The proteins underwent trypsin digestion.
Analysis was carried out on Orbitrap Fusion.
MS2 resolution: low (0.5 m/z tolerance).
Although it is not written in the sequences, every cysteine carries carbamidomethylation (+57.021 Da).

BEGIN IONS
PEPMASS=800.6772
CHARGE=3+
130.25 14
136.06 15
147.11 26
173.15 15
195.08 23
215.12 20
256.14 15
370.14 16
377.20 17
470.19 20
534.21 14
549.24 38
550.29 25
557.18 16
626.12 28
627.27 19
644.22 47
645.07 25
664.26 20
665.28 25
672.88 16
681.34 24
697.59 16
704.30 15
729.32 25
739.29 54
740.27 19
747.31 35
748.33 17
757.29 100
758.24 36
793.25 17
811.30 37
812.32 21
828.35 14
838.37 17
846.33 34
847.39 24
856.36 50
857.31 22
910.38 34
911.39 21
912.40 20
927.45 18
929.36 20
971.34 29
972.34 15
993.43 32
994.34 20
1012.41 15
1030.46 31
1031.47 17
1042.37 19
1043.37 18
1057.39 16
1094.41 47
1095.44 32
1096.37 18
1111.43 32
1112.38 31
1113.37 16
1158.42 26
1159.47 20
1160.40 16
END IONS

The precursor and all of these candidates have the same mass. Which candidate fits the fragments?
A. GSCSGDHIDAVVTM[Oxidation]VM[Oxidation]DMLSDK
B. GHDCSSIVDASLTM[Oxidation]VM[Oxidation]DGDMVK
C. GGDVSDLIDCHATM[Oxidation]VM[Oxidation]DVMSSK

Option B.

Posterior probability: 0.99
Fragment matches: 147.11 -> y1, 377.20 -> y3, 549.24 -> y5, 664.26 -> y6, 811.30 -> y7, 910.38 -> y8, 1057.39 -> y9, 1158.42 -> y10, 195.08 -> b2, 470.19 -> b4, 557.18 -> b5, 644.22 -> b6, 757.29 -> b7, 856.36 -> b8, 971.34 -> b9, 1042.37 -> b10, 1012.41 -> b19^2, 626.12 -> b6-H2O, 739.29 -> b7-H2O, 838.37 -> b8-H2O, 1111.43 -> b11-H2O, 729.32 -> a7, 828.35 -> a8, 645.07 -> b6 13C, 740.27 -> b7-H2O 13C, 758.24 -> b7 13C, 812.32 -> y7 13C, 857.31 -> b8 13C, 911.39 -> y8 13C, 972.34 -> b9 13C, 1159.47 -> y10 13C